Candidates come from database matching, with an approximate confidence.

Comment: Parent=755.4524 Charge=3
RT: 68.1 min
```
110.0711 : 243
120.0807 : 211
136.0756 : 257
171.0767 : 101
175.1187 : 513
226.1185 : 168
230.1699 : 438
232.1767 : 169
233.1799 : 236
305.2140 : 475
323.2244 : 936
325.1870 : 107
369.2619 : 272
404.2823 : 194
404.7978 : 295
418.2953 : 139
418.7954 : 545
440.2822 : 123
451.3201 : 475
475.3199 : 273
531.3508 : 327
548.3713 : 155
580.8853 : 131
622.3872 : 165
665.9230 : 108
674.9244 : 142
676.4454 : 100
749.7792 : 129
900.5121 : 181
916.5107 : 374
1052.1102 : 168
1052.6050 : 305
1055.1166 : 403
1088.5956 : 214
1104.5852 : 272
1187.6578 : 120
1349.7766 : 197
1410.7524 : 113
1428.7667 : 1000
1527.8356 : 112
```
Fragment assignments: 1428.7667 y13; 418.7954 b2++; 175.1187 y1; 305.2140 whole tag; 916.5107 y8; 531.3508 b4++; 369.2619 b1++; 1104.5852 y10; 674.9244 b7++; 580.8853 b5++; 749.7792 p-NH3+++; 1410.7524 y13-H2O; 1527.8356 y14; 665.9230 b7-H2O++; 325.1870 VPQ internal
Suggested sequence: (tmtpro)-K(tmtpro)VPQVSTP(ox)TLVEVSR, 0.35

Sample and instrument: Source species: Homo sapiens. Proteolysis: trypsin. Peptides were fragmented with HCD and the spectra were recorded on Orbitrap Exploris 480.